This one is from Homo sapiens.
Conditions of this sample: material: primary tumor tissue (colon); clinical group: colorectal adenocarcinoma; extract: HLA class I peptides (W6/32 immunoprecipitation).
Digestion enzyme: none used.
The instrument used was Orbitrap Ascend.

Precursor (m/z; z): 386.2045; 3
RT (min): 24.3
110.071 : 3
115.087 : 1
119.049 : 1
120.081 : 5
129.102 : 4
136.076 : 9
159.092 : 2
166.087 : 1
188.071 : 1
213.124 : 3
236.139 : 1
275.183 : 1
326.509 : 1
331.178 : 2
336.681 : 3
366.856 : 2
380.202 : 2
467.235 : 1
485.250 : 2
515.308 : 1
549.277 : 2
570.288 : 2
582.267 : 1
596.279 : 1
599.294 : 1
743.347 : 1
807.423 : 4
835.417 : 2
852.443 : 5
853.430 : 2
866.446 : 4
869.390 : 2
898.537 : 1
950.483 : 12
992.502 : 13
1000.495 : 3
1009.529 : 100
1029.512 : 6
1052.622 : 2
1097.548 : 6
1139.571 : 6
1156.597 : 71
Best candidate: RTRGSNYRF - highly likely
Molecular formula: C49H77N19O14
Calculated monoisotopic mass: 1155.5897 Da
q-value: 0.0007
Protein: DNA excision repair protein ERCC-6 (ERCC6, Q03468)
Residues: 555-563
Protein's organism: Homo sapiens
Peak assignments: 120.081 = imm. F | 136.076 = imm. Y | 166.087 = y1 | 336.681 = b6 2+ | 380.202 = p-H2O 3+ | 485.250 = y3 | 582.267 = y4-NH3 | 599.294 = y4 | 743.347 = y6 | 807.423 = a7 | 835.417 = b7 | 1000.495 = y8 | 1156.597 = p